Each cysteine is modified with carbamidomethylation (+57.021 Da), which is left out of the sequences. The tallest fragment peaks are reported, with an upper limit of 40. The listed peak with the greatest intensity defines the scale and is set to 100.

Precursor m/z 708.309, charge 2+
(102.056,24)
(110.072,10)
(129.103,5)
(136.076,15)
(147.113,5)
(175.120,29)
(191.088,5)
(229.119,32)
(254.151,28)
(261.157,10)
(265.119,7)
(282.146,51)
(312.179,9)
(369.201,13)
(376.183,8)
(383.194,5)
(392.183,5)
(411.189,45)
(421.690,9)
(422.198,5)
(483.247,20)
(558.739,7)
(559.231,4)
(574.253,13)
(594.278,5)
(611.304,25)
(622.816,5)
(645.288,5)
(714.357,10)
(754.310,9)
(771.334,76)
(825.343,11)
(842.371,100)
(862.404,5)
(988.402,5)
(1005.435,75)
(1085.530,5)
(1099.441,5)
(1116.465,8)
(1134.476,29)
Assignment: [Gln->pyro-Glu]-QAVEYACQNGHR
How sure: almost certain, 99%
Elemental formula: C58H86N20O20S; Theoretical neutral mass: 1414.6048 Da; Bonds covered: 9 of 11; Protein: RNA polymerase-binding protein RbpA (rbpA1, A0ABY3YSM1); Species: Streptomyces rimosus; Measured neutral mass: 1414.603 Da; Order taken from the database: Q1-V3
What each peak is:
y1	175.120
y2	312.179
y3	369.201
y4	483.247
y5	611.304
y6	771.334
y7	842.371
y7^2	421.690
y8	1005.435
y9	1134.476
b3	282.146
b4	411.189
b5	574.253
b6	645.288
y5-NH3	594.278
y6-NH3	754.310
y7-NH3	825.343
y8-NH3	988.402
y9-H2O	1116.465
y9-H2O^2	558.739
y9-NH3^2	559.231
b3-NH3	265.119
a3	254.151
a4	383.194
VE internal	229.119
VEY internal	392.183
E immonium	102.056
H immonium	110.072
Y immonium	136.076

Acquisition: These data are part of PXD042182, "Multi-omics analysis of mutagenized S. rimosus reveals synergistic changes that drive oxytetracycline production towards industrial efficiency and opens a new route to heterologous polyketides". The sample derives from Streptomyces rimosus subsp. rimosus. Digestion protease: trypsin. The experiment used Q Exactive HF as its mass spectrometer. These are deconvoluted peaks, so an ion of higher charge, the precursor included, can appear at its 1+ m/z.